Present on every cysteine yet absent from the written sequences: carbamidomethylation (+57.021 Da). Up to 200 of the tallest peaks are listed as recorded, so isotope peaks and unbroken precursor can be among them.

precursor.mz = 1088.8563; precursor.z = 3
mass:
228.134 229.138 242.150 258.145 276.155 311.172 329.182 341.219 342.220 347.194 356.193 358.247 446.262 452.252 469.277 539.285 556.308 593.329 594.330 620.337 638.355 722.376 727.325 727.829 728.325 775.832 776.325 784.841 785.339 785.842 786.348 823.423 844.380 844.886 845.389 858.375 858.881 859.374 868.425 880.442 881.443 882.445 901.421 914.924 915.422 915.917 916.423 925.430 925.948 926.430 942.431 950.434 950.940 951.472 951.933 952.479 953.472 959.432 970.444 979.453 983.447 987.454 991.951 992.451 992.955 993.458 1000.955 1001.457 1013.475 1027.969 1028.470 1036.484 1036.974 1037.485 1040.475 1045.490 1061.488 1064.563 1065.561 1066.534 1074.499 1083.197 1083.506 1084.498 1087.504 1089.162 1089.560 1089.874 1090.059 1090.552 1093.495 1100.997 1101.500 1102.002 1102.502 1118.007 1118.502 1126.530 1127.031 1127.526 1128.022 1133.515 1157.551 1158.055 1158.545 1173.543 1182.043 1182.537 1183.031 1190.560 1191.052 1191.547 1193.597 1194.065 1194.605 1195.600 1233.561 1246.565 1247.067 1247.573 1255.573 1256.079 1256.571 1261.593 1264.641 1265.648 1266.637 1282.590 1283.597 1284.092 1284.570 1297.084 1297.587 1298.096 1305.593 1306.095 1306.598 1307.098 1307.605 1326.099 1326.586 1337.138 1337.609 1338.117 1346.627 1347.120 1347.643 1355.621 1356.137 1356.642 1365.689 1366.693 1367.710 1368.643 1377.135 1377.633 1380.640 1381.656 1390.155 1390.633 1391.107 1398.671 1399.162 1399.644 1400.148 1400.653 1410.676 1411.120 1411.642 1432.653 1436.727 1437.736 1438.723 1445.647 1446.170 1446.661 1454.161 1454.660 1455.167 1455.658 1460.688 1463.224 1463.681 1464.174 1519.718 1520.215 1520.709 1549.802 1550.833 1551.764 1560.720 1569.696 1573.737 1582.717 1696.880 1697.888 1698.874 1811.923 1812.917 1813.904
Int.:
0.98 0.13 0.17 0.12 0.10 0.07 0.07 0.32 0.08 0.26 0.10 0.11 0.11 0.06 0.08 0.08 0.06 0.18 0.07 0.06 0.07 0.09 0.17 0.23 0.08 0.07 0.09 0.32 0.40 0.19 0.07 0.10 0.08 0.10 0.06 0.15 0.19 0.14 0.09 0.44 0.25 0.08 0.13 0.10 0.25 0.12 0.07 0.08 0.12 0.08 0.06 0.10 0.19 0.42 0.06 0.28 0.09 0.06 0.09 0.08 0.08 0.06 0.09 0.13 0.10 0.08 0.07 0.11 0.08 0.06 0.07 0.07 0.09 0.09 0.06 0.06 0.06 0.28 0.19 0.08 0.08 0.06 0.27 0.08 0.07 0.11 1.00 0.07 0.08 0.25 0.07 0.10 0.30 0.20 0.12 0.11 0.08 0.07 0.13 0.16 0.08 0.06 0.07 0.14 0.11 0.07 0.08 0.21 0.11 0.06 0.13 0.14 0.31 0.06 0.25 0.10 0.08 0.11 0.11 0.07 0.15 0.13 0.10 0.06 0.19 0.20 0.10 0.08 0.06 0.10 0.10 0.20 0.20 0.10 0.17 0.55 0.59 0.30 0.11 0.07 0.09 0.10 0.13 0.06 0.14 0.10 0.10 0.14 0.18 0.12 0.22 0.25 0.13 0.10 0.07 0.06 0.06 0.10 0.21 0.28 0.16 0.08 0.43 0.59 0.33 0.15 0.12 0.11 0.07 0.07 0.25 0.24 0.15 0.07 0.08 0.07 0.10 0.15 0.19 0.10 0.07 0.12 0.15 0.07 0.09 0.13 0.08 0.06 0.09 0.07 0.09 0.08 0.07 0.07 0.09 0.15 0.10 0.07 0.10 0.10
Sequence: LNLQSVTEQSSLDDFLATAELAGTEFVAEK with a potassium ion in place of a proton (+37.956 Da); the site is not settled - 90%
Labelled peaks: 276.155: y2; 347.194: y3; 446.262: y4; 593.329: y5; 722.376: y6; 823.423: y7; 880.442: y8; 951.472: y9; 1064.563: y10; 1193.597: y11; 1264.641: y12; 1365.689: y13; 1436.727: y14; 1549.802: y15; 1696.880: y16; 1811.923: y17; 1126.530: y21++; 1190.560: y22++; 1305.593: y24++; 228.134: b2; 341.219: b3; 469.277: b4; 556.308: b5; 258.145: y2-H2O; 329.182: y3-H2O; 1074.499: y20-NH3++; 1118.007: y21-NH3++; 1182.043: y22-NH3++; 1246.565: y23-NH3++; 1297.084: y24-NH3++; 1346.627: y25-NH3++; 1454.161: y27-NH3++; 452.252: b4-NH3; 539.285: b5-NH3; 638.355: b6-NH3; 242.150: internal LAG; 356.193: internal NLQ; 229.138: b2 M+1; 342.220: b3 M+1; 594.330: y5 M+1; 881.443: y8 M+1; 882.445: y8 M+2; 952.479: y9 M+1; 1065.561: y10 M+1; 1118.502: y21-NH3++ M+1; 1127.031: y21++ M+1; 1127.526: y21++ M+2; 1128.022: y21++ M+3; 1182.537: y22-NH3++ M+1; 1183.031: y22-NH3++ M+2; 1191.052: y22++ M+1; 1191.547: y22++ M+2; 1194.605: y11 M+1; 1195.600: y11 M+2; 1247.067: y23-NH3++ M+1; 1247.573: y23-NH3++ M+2; 1265.648: y12 M+1; 1297.587: y24-NH3++ M+1; 1298.096: y24-NH3++ M+2; 1347.120: y25-NH3++ M+1; 1366.693: y13 M+1; 1437.736: y14 M+1; 1454.660: y27-NH3++ M+1; 1455.167: y27-NH3++ M+2; 1455.658: y27-NH3++ M+3; 1697.888: y16 M+1; 1812.917: y17 M+1

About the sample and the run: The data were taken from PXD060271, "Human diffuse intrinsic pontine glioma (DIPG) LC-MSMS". The sample was taken from Homo sapiens. The proteins were cleaved with trypsin. Acquired on Q Exactive HF with HCD.